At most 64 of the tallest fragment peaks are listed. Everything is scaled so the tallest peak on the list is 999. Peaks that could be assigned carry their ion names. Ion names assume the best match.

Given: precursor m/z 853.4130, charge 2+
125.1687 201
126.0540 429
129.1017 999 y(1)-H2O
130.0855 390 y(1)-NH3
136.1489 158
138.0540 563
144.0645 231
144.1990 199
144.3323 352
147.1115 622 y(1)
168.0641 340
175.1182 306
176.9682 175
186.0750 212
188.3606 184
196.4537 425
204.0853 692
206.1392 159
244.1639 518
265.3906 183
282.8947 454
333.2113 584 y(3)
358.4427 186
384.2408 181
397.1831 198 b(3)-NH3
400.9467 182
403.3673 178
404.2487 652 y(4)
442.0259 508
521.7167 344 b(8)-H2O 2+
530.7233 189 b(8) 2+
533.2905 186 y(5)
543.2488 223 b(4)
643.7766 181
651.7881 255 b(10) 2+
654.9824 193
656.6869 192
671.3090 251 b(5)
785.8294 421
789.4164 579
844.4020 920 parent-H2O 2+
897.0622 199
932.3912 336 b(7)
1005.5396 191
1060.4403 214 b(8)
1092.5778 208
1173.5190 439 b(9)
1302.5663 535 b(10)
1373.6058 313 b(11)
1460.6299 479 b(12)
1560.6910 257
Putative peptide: ERQEQC(cam)TQLEASVK, probability 0.99
Chemical formula: C68H116N22O27S
Calculated monoisotopic mass: 1704.8101 Da
Matched intensity: 46%
From protein: Early endosome antigen 1 (EEA1, A0A671X967)
Protein positions: 688-701
Taxon: Sparus aurata
Neutral mass: 1704.811 Da
Order not shown by the fragments: E1-E4, C6-T7

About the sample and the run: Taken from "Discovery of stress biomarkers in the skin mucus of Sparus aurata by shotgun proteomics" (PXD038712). Organism: Sparus aurata. Conditions of this sample: material: skin mucus; treatment: hypoxia. The protease used was trypsin. The instrument was Q Exactive.